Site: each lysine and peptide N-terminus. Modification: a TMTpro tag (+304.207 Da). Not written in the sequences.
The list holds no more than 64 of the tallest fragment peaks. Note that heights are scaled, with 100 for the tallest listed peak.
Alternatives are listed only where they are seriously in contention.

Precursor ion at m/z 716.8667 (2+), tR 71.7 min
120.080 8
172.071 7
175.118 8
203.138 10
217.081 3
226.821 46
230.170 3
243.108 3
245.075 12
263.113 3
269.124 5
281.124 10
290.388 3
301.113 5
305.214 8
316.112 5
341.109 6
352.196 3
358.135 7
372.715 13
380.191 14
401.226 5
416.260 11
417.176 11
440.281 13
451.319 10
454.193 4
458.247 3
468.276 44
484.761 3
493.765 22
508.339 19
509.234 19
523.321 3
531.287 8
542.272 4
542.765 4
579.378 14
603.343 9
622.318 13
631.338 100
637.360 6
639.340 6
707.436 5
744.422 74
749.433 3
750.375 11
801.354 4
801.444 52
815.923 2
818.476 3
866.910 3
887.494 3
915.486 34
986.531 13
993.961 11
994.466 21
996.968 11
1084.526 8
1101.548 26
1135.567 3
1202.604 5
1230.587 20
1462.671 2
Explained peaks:
203.138,y_2
468.276,b_1
631.338,b_2
744.422,b_3
801.444,b_4
915.486,b_5
986.531,b_6
1101.548,b_7
1230.587,b_8
1084.526,b_7-17
440.281,a_1
603.343,a_2
887.494,a_5
1202.604,a_8
172.071,GN internal
217.081,DE-28 internal
243.108,GNA internal
245.075,DE internal
301.113,NAD internal
316.112,ADE internal
358.135,GNAD internal
305.214,intact tag
Sequences that fit: {"YYLGNADEIA": 0.99}
Mods: only the fixed ones
Calculated monoisotopic mass: 1431.7207 Da
Precursor mass error: -1.3 ppm
Explained intensity: 56%
Bond coverage: 8 of 9
Observed mass: 1431.719 Da
Peptide ends: one end was not made by the enzyme
Stretches of unproven order: I9-A10

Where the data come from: Enzyme: trypsin. For these measurements the instrument was Orbitrap Fusion Lumos.